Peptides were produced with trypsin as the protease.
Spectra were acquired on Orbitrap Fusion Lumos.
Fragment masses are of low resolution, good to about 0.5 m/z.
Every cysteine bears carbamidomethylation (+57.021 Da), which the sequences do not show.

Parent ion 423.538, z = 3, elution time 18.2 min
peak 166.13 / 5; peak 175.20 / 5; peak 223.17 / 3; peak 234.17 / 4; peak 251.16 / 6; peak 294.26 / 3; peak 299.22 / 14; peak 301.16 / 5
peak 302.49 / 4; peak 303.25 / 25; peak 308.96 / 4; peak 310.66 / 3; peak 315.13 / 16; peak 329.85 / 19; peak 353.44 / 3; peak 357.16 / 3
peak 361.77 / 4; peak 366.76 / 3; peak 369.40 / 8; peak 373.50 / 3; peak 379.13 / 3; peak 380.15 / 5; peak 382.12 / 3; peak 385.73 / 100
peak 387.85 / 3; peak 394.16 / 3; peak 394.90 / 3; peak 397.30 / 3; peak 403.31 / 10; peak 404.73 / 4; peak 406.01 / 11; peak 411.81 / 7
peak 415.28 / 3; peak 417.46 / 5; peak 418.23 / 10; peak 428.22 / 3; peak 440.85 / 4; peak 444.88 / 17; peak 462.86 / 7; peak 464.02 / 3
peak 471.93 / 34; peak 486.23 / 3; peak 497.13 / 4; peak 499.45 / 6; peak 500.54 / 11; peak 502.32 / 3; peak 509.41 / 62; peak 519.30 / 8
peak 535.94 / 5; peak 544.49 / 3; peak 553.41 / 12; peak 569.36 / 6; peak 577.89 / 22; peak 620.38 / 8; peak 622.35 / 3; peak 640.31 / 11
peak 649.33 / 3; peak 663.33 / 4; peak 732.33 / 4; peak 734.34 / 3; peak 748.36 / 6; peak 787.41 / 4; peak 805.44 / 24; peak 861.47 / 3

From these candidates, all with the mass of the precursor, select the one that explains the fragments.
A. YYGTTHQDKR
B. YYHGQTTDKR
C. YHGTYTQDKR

Which one? B, YYHGQTTDKR.

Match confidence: very high, 99%
Marked peaks: 471.93: y8^2 | 303.25: y2 | 805.44: y7 | 315.13: y8^3 | 299.22: a2 | 553.41: y9^2 | 418.23: y3 | 403.31: y7^2 | 369.40: y9^3 | 620.38: y5 | 519.30: y4 | 748.36: y6 | 175.20: y1 | 732.33: b6-18 | 310.66: y5^2 | 649.33: b5 | 502.32: y4-17